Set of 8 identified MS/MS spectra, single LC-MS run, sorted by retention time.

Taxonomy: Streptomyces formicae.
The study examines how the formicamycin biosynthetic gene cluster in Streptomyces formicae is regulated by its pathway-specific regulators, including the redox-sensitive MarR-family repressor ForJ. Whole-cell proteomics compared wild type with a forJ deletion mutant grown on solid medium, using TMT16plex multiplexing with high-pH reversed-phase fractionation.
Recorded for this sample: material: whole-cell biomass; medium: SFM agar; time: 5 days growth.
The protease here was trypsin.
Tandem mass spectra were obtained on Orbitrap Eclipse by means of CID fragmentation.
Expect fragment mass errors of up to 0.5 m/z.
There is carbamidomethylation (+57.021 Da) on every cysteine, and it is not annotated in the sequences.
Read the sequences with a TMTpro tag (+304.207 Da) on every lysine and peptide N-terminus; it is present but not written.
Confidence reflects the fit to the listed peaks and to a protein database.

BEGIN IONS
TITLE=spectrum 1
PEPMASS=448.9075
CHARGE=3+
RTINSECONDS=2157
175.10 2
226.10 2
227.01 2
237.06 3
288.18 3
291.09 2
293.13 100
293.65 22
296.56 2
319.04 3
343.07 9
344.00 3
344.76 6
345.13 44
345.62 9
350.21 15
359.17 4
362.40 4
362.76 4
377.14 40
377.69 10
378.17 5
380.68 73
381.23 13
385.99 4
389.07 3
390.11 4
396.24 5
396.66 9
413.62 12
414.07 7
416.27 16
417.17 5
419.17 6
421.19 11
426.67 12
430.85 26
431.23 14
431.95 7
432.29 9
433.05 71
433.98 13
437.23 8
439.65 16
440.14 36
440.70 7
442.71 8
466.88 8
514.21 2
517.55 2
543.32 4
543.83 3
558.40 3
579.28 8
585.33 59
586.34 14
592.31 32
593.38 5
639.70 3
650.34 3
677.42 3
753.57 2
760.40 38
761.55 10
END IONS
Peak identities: 293.13 y5²⁺; 380.68 b5²⁺; 585.33 y5; 377.14 y7²⁺; 760.40 b5; 592.31 b3; 586.34 y5 iso1; 761.55 b5 iso1; 593.38 b3 iso1; 359.17 y3; 175.10 y1; 753.57 y7
Assignment: TGEPAPESPR
ID confidence: 90%
PTMs: only the fixed ones
Theoretical neutral mass: 1343.7006 Da
Protein match: Glutamine synthetase family protein (KY5_2596, A0A291Q867)
Residues: 119-128
Species: Streptomyces formicae

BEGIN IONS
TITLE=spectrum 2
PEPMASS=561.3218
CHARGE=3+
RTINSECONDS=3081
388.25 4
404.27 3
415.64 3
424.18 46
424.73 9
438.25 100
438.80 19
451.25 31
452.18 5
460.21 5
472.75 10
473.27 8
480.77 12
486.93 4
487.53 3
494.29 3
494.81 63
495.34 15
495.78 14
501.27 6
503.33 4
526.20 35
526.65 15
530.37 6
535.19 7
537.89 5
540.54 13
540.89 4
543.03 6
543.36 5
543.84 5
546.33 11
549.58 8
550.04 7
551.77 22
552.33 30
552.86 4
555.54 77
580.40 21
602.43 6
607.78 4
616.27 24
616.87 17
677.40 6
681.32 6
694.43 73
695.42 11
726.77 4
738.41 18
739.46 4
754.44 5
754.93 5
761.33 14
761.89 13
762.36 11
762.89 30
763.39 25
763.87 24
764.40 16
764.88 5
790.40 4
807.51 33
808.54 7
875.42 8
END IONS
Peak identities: 438.25 b5²⁺; 555.54 precursor-H2O³⁺; 694.43 y3; 494.81 b6²⁺; 807.51 y4; 451.25 y1; 616.27 b8²⁺; 551.77 b7²⁺; 580.40 y2; 738.41 b4; 695.42 y3 iso1; 472.75 y5²⁺; 875.42 b5; 808.54 y4 iso1; 681.32 b3; 501.27 y6²⁺; 677.40 y3-NH3; 452.18 y1 iso1; 739.46 b4 iso1; 404.27 y4²⁺
Assignment: TFQGHLNEK
ID confidence: 99%
PTMs: only the fixed ones
Theoretical neutral mass: 1680.9444 Da
Protein match: MOSC domain-containing protein (KY5_4853c, A0A291QDT3)
Residues: 131-139
Species: Streptomyces formicae

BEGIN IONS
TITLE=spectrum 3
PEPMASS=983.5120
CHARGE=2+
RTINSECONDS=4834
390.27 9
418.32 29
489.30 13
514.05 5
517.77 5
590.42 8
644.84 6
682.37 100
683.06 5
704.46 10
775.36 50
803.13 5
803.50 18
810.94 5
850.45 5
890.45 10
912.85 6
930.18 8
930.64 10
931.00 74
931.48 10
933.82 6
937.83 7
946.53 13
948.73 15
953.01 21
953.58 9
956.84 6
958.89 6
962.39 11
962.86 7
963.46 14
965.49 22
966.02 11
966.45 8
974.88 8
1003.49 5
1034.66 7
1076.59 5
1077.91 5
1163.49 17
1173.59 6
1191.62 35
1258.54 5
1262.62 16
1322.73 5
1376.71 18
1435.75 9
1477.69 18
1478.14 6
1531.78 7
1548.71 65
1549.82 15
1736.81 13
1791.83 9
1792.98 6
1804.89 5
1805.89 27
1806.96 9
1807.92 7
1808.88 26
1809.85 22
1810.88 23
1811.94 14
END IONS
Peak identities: 1548.71 y14; 775.36 y7; 1191.62 b8; 418.32 b1; 1477.69 y13; 803.50 b5; 1376.71 y12; 1163.49 y10; 1262.62 y11; 1549.82 b11; 963.46 b6; 946.53 b6-NH3; 489.30 b2; 704.46 b4; 890.45 y8; 1791.83 b14; 390.27 a1; 1435.75 b10; 590.42 b3; 1173.59 b8-H2O; 1792.98 b14 iso1; 1076.59 b7; 1003.49 y9; 1322.73 b9
Assignment: IATNVCLDMLNAGNR
ID confidence: 99%
PTMs: only the fixed ones
Theoretical neutral mass: 1965.0097 Da
Protein match: RNA polymerase sigma-70 factor (KY5_5026c, A0A291QEY7)
Residues: 67-81
Species: Streptomyces formicae

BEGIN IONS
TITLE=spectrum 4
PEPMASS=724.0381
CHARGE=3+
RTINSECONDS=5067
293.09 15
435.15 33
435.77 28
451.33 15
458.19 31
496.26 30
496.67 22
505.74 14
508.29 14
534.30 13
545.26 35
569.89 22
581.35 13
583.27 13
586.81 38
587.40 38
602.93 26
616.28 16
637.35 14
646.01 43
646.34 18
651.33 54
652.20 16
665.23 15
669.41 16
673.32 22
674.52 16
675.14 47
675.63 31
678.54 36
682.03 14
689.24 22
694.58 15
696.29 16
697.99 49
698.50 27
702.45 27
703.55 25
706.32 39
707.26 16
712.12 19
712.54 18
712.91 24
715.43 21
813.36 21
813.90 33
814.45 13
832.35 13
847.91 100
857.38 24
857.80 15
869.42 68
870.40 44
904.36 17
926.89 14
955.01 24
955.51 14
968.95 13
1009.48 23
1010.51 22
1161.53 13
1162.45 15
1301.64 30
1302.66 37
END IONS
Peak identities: 847.91 b13-H2O²⁺; 869.42 y9; 651.33 b8²⁺; 870.40 y9 iso1; 545.26 y5; 435.15 y9²⁺; 813.90 b12²⁺; 458.19 y4; 1301.64 b8; 857.38 b13²⁺; 1009.48 b6; 673.32 y7; 696.29 b3; 616.28 y6; 581.35 y11²⁺; 1161.53 y11
Assignment: DFELSLYEPVGASPGER
ID confidence: 99%
PTMs: only the fixed ones
Theoretical neutral mass: 2169.0915 Da
Protein match: NAD-specific glutamate dehydrogenase, large form (KY5_3163c, A0A291Q8Z4)
Residues: 580-596
Species: Streptomyces formicae

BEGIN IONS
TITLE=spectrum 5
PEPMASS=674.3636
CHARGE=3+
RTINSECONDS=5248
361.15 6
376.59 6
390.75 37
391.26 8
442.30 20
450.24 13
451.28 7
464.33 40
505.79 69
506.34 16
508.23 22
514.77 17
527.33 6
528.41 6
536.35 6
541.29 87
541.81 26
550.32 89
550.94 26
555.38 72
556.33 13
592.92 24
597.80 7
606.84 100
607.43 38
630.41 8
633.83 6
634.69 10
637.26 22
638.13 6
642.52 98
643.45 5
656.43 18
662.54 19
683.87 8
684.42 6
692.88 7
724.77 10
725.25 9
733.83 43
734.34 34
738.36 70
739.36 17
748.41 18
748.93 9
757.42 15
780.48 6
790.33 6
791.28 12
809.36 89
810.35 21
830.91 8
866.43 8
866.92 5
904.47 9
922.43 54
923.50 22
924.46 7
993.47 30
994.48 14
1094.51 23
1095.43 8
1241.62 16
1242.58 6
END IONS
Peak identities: 606.84 b8²⁺; 642.52 b9²⁺; 550.32 b7²⁺; 809.36 y7; 541.29 b7-H2O²⁺; 555.38 b2; 738.36 y6; 922.43 y8; 733.83 y13²⁺; 464.33 b5²⁺; 390.75 b4²⁺; 993.47 y9; 1094.51 y10; 923.50 y8 iso1; 637.26 y5; 508.23 y4; 810.35 y7 iso1; 442.30 b1; 748.41 b11-H2O²⁺; 739.36 y6 iso1; 514.77 b6²⁺; 1241.62 y11; 757.42 b11²⁺; 994.48 y9 iso1; 556.33 b2 iso1; 904.47 y8-H2O; 1095.43 y10 iso1; 830.91 b12²⁺; 866.43 b13²⁺; 683.87 b10-H2O²⁺; 597.80 b8-H2O²⁺; 692.88 b10²⁺; 361.15 y3; 638.13 y5 iso1; 790.33 y14²⁺; 1242.58 y11 iso1; 527.33 a2; 780.48 b4
Assignment: HLPQFTALATEFADR
ID confidence: 99%
PTMs: only the fixed ones
Theoretical neutral mass: 2020.0703 Da
Protein match: Cytochrome P450 (KY5_3474, A0A291QA39)
Residues: 111-125
Species: Streptomyces formicae

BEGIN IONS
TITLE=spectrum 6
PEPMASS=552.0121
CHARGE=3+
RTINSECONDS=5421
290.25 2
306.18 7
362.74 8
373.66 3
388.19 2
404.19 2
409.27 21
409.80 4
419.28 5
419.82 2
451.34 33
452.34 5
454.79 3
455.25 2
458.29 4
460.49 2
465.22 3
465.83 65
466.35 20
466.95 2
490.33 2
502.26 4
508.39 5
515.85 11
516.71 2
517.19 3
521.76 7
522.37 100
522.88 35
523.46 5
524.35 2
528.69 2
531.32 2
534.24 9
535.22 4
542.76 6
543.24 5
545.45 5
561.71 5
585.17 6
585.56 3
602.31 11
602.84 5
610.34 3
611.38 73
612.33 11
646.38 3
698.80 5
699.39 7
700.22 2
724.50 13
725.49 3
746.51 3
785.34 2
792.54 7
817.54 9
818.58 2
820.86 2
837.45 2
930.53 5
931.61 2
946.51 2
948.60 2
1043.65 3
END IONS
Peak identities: 522.37 b7²⁺; 611.38 y2; 465.83 b6²⁺; 451.34 y1; 409.27 b5²⁺; 724.50 y3; 602.31 b8²⁺; 612.33 y2 iso1; 817.54 b5; 362.74 y3²⁺; 306.18 y2²⁺; 419.28 y4²⁺; 930.53 b6; 452.34 y1 iso1; 454.79 y5²⁺; 746.51 b4; 725.49 y3 iso1; 1043.65 b7; 818.58 b5 iso1; 931.61 b6 iso1
Assignment: SQLIALLCK
ID confidence: 99%
PTMs: only the fixed ones
Theoretical neutral mass: 1653.0144 Da
Protein match: Butyryl-CoA dehydrogenase (KY5_1013, A0A291Q2Q9)
Residues: 164-172
Species: Streptomyces formicae

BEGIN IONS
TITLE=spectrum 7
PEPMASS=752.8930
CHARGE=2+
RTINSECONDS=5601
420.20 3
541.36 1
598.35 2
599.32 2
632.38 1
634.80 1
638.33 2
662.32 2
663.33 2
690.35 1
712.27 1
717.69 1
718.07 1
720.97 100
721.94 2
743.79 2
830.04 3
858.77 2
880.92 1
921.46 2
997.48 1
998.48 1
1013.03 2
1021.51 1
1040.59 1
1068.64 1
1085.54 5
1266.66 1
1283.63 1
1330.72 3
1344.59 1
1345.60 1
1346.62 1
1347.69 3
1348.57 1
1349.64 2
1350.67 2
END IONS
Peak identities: 1085.54 y9; 420.20 b1; 1330.72 b9; 743.79 precursor-H2O²⁺
Assignment: DAFLGLFM[Oxidation]DR
ID confidence: 90%
PTMs: oxidation on M8
Theoretical neutral mass: 1503.7716 Da
Protein match: 5-carboxymethyl-2-hydroxymuconate semialdehyde dehydrogenase (KY5_2590c, A0A291Q7U1)
Residues: 316-325
Species: Streptomyces formicae

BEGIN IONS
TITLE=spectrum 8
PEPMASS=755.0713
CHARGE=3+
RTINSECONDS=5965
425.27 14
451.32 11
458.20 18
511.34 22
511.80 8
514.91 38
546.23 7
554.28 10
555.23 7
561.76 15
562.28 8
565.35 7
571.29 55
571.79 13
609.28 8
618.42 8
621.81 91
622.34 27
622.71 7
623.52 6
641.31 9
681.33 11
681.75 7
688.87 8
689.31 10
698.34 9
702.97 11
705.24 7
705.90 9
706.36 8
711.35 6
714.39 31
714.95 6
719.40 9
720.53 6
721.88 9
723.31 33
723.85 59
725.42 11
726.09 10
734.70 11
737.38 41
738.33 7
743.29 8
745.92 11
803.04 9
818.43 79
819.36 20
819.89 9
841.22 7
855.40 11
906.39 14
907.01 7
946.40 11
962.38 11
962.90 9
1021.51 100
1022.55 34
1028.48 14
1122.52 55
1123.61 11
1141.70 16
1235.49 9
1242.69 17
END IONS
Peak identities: 1021.51 y9; 621.81 b9²⁺; 818.43 b5; 723.85 y13²⁺; 1122.52 y10; 571.29 b8²⁺; 514.91 b7²⁺; 1022.55 y9 iso1; 714.39 y13-H2O²⁺; 511.34 y9²⁺; 819.36 b5 iso1; 1242.69 b9; 1141.70 b8; 561.76 y10²⁺; 1028.48 b7; 906.39 y8-H2O or b15²⁺; 855.40 b14²⁺; 689.31 b4; 554.28 y4; 819.89 b13²⁺; 705.90 b11²⁺; 609.28 y11-H2O²⁺
Assignment: TPDAEPLLTPAEVATMFR
ID confidence: 90%
PTMs: only the fixed ones
Theoretical neutral mass: 2262.1891 Da
Protein match: Putative DNA-binding protein (KY5_3882c, A0A291QAS1)
Residues: 5-22
Species: Streptomyces formicae